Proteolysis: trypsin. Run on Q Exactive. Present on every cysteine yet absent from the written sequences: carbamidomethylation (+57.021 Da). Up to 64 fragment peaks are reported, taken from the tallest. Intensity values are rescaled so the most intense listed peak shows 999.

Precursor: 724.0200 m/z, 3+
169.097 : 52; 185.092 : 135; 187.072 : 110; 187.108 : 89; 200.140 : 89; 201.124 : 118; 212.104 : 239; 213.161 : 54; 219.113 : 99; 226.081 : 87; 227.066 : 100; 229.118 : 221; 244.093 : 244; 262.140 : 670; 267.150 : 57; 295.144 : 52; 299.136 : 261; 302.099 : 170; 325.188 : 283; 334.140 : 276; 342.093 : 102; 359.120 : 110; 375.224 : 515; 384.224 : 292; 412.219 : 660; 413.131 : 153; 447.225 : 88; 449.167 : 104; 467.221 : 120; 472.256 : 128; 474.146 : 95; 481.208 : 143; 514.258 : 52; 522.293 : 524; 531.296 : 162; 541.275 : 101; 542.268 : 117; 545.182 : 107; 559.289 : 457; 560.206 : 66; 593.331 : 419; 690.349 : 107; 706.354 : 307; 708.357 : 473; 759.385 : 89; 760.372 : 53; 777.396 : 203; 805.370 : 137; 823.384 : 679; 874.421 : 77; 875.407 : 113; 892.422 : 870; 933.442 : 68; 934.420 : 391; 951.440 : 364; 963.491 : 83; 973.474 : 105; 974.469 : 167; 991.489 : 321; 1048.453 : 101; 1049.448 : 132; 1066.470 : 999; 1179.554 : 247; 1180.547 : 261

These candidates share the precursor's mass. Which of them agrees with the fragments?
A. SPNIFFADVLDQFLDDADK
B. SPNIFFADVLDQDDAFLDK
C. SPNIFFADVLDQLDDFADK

B
How many b and y ions match? 13 for A, 17 for B and 13 for C.

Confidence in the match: firm
Explained peaks:
m/z 262.140: y2 +DK
m/z 375.224: y3 +L
m/z 522.293: y4 +F
m/z 593.331: y5 +A
m/z 708.357: y6 +D
m/z 823.384: y7 +D
m/z 951.440: y8 +Q
m/z 1066.470: y9 +D
m/z 1179.554: y10 +L
m/z 185.092: b2 +SP
m/z 299.136: b3 +N
m/z 412.219: b4 +I
m/z 559.289: b5 +F
m/z 706.354: b6 +F
m/z 777.396: b7 +A
m/z 892.422: b8 +D
m/z 991.489: b9 +V
m/z 690.349: y6-18
m/z 805.370: y7-18
m/z 934.420: y8-17
m/z 467.221: y8-18^2
m/z 1048.453: y9-18
m/z 1049.448: y9-17
m/z 541.275: b5-18
m/z 759.385: b7-18
m/z 760.372: b7-17
m/z 973.474: b9-18
m/z 974.469: b9-17
m/z 384.224: a4
m/z 531.296: a5
m/z 963.491: a9
m/z 187.072: internal AD
m/z 201.124: internal LD-28
m/z 212.104: internal PN
m/z 213.161: internal VL
m/z 219.113: internal FA
m/z 229.118: internal LD
m/z 244.093: internal DQ
m/z 267.150: internal FF-28
m/z 295.144: internal FF
m/z 302.099: internal DDA
m/z 325.188: internal PNI
m/z 334.140: internal FAD
m/z 359.120: internal DQD
m/z 447.225: internal DAFL
m/z 449.167: internal DDAF
m/z 472.256: internal PNIF
m/z 474.146: internal DQDD
m/z 481.208: internal FFAD